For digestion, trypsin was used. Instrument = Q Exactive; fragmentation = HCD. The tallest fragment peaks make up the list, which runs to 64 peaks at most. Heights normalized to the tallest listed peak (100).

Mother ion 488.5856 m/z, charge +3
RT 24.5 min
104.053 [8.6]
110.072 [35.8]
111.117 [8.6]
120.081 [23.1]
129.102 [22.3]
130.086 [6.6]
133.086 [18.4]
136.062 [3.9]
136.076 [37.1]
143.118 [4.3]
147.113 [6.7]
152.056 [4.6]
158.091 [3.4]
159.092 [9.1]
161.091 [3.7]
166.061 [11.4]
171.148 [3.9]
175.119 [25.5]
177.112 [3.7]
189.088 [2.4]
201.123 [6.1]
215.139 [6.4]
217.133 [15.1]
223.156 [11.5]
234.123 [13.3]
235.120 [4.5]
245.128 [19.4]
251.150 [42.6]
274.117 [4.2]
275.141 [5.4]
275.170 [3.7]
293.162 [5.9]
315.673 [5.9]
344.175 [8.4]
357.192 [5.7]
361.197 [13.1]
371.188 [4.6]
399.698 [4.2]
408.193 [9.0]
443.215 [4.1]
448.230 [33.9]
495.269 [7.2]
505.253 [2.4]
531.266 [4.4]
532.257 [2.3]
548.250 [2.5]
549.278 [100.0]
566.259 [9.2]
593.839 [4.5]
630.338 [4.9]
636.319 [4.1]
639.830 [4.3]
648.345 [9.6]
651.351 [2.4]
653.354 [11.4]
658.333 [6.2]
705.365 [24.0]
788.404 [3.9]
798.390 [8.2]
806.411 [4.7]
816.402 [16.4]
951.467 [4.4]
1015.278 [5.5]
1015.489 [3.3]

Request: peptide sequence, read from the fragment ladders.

At charge 3+, a precursor m/z of 488.5856 gives a neutral mass of 1462.735 Da.

y series, read from the C-terminus, starting from water plus a proton (19.018):
y1 175.119: +156.101 = R
y2 361.197: +186.078 = W
y3 448.230: +87.033 = S
y4 549.278: +101.048 = T
y5 648.345: +99.067 = V
y6 705.365: +57.020 = G
y7 806.411: +101.046 = T
The whole peptide (MH+) lies 657.33 above the last y ion, matching an unread stretch

b ladder as read from the N-terminus, with a proton (1.007) as the base:
b2 251.150: +250.143 = a gap (could be H + L/I, in either order)
b4 495.269: +244.119 = a gap (could be F + P, or L/I + M, in either order)
b5 658.333: +163.064 = Y
b7 816.402: +158.069 = a gap (could be A + S, or G + T, in either order)

Reading, N- to C-terminus: [250.143][244.119]YTGVTSWR (unresolved stretches are given as masses).

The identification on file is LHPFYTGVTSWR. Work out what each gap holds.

- LH: calculated 250.143, observed 250.143
- PF: calculated 244.121, observed 244.119
The whole peptide comes to 1462.736 Da, against 1462.735 measured.

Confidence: 99%
Fragment annotation: imm. H 110.07, imm. F 120.08, imm. Y 136.08, y1-NH3 158.09, imm. W 159.09, int TS-CO 161.09, y1 175.12, int TS 189.09, int VT 201.12, int PF-CO 217.13, a2 223.16, int HP 235.12, int PF 245.13, b2 251.15, int SW 274.12, y4^2+ 275.14, y5-H2O^2+ 315.67, y2-NH3 344.18, y2 361.20, b6-H2O^2+ 371.19, b7-H2O^2+ 399.70, int PFY 408.19, y3 448.23, b4 495.27, y4-H2O 531.27, y4 549.28, int PFYTG 566.26, y5-H2O 630.34, b11-H2O^2+ 636.32, y5 648.35, b5 658.33, y6 705.37, y7-H2O 788.40, b7-H2O 798.39, y7 806.41, b7 816.40, y8-H2O 951.47